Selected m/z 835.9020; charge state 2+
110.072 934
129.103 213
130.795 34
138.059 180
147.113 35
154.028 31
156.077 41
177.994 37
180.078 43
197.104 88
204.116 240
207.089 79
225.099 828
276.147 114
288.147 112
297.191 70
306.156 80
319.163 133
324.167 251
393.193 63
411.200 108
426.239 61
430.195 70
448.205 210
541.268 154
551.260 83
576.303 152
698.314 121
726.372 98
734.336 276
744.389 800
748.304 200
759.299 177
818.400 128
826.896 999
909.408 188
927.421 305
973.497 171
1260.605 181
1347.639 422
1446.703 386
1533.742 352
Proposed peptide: HSVSSAETQPAKEDGK - 99%
Modifications: none | Monoisotopic mass: 1669.7907 Da | Mass error: -0.8 ppm | Share of listed intensity explained: 83% | Bond coverage: 11 of 15 | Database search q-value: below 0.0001 | Protein: Erythrocyte membrane protein band 4.1 like 2 (EPB41L2, A0A8V0XPT4) | Position in protein: 145-160 | Species: Gallus gallus
Peak identities:
110.072 934 Imm-H
129.103 213 y1-H2O
130.795 34 ?
138.059 180 ?
147.113 35 y1
154.028 31 ?
156.077 41 ?
177.994 37 ?
180.078 43 ?
197.104 88 a2
204.116 240 ?
207.089 79 b2-H2O
225.099 828 b2
276.147 114 ?
288.147 112 ?
297.191 70 int. PAK
306.156 80 b3-H2O
319.163 133 y3
324.167 251 b3
393.193 63 b4-H2O
411.200 108 b4
426.239 61 ?
430.195 70 y4-H2O
448.205 210 y4
541.268 154 ?
551.260 83 b6-H2O
576.303 152 y5
698.314 121 b7
726.372 98 y7-H2O
734.336 276 b14^2+
744.389 800 y7
748.304 200 ?
759.299 177 ?
818.400 128 ?
826.896 999 p-H2O^2+
909.408 188 b9-H2O
927.421 305 b9
973.497 171 y9
1260.605 181 y12
1347.639 422 y13
1446.703 386 y14
1533.742 352 y15

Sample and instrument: Sample: Gallus gallus. Sample details: strain: specific-pathogen-free White Leghorn; material: spleen; time: 4 days post-infection. The digest was prepared with trypsin. The experiment used Q Exactive as its mass spectrometer.